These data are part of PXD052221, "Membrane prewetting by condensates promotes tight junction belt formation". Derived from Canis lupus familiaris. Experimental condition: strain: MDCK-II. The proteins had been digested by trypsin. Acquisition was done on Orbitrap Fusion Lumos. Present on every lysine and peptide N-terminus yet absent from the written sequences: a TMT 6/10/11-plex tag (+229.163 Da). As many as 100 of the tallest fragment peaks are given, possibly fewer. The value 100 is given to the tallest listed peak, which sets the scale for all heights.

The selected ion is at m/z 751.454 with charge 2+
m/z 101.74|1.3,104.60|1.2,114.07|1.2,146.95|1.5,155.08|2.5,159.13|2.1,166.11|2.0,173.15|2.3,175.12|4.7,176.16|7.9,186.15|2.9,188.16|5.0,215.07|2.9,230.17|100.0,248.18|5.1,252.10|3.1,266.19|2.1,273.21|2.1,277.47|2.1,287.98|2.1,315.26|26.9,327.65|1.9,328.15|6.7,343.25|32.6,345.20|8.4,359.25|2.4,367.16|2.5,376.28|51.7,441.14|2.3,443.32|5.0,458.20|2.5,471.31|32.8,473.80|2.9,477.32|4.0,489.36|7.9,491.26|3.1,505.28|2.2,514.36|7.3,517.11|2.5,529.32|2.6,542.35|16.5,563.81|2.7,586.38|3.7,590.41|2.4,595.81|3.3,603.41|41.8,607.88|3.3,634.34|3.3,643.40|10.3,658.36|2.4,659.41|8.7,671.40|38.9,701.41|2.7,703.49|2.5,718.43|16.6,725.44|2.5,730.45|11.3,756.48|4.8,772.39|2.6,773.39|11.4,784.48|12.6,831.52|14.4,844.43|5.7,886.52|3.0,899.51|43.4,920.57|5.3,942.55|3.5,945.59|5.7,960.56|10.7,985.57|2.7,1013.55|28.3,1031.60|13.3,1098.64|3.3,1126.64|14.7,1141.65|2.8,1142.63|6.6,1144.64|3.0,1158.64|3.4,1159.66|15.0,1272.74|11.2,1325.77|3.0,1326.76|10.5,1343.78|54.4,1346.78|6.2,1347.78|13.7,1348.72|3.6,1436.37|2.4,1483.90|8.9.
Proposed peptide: LQAEIDNIK
Match confidence: 0.99
Modifications: only the fixed ones | Calculated mass: 1500.8917 Da | Intensity explained: 66% | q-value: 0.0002 | Source protein: Keratin, type II cytoskeletal 7 (KRT86, A0A8I3PV96) | Position in protein: 318-326 | Protein's organism: Canis lupus | Measured neutral mass: 1500.893 Da | Stretches of unproven order: none
Peaks accounted for: tag ion 230.17 | y1 376.28 | b6 899.51 | y3 603.41 | b4 671.40 | b2 471.31 | b1 343.25 | b7 1013.55 | a1 315.26 | y4 718.43 | b3 542.35 | y8 1159.66 | b8 1126.64 | y5 831.52 | y7 1031.60 | b5 784.48 | y6 960.56 | a4 643.40 | y2 489.36 | a3 514.36 | y8-NH3 1142.63 | a2 443.32 | a5 756.48 | y3-NH3 586.38 | y6-H2O 942.55 | a8 1098.64 | y8-H2O 1141.65 | y4-NH3 701.41 | y1-NH3 359.25